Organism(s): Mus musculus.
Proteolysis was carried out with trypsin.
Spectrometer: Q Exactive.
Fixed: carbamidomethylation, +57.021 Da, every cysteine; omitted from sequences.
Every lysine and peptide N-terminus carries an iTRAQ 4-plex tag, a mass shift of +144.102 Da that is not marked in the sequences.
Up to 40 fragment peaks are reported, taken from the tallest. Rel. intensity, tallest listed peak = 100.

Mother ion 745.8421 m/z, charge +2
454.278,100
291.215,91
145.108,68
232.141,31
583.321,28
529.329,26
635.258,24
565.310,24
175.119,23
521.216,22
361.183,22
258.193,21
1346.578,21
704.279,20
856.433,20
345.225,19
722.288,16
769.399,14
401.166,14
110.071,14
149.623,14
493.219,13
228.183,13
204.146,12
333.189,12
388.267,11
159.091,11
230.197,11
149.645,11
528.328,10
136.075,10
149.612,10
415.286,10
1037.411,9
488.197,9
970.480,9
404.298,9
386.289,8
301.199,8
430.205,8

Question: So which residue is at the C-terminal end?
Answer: Lysine (K)

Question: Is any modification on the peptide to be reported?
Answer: The answer is no.

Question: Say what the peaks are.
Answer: y_2+ at 454.278, y_1+ at 291.215, intact tag at 145.108, b_1+ at 232.141, y_3+ at 583.321, b_4+ at 635.258, y_3-H2O+ at 565.310, b_3+ at 521.216, b_2+ at 361.183, b_5-H2O+ at 704.279, y_5+ at 856.433, b_5+ at 722.288, y_4+ at 769.399, a_3+ at 493.219, a_1+ at 204.146, a_2+ at 333.189, imm W at 159.091, imm Y at 136.075, b_7+ at 1037.411, y_6+ at 970.480

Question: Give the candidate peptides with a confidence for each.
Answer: SECNSWEYK
Confidence in the match: 99%

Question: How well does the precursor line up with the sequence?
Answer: The m/z should be 745.8448 in theory, so the error is -3.7 ppm.

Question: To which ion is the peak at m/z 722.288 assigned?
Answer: The peak at m/z 722.288 belongs to b_5+, i.e. the first 5 residues (SECNS), charge 1+.

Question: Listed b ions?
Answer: b1, b2, b3, b4, b5 and b7.

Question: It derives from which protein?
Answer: Beta-defensin 18 (Defb18, Q30KP5), residues 48 to 56.